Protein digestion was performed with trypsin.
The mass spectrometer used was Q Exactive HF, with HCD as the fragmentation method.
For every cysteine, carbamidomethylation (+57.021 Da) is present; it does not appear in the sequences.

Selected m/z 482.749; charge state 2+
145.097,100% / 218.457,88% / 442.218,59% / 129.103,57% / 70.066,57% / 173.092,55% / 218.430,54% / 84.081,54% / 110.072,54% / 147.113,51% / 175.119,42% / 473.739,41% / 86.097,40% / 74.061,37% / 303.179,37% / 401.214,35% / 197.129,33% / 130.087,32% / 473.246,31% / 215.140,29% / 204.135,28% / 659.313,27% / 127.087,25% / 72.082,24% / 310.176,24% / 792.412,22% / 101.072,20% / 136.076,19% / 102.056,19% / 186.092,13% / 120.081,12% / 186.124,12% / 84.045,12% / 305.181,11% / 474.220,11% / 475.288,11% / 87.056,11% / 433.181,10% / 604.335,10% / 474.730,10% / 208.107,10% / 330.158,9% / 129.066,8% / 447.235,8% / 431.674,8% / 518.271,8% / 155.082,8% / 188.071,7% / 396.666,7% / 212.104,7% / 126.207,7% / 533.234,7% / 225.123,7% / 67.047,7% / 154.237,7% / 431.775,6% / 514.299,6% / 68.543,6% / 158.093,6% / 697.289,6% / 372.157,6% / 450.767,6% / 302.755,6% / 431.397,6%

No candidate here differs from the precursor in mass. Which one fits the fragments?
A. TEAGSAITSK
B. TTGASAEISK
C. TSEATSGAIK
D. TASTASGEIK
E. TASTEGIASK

E
Number of matched b and y ions: 1 for A, 1 for B, 2 for C, 4 for D and 6 for E.

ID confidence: 90%
Labelled peaks: [(74.061, "a1"), (84.045, "imm E-H2O"), (84.081, "imm K-NH3"), (86.097, "imm L/I"), (102.056, "imm E"), (129.103, "y1-H2O"), (130.087, "y1-NH3"), (145.097, "a2"), (147.113, "y1"), (155.082, "b2-H2O"), (173.092, "b2"), (305.181, "y3"), (475.288, "y5"), (604.335, "y6"), (792.412, "y8")]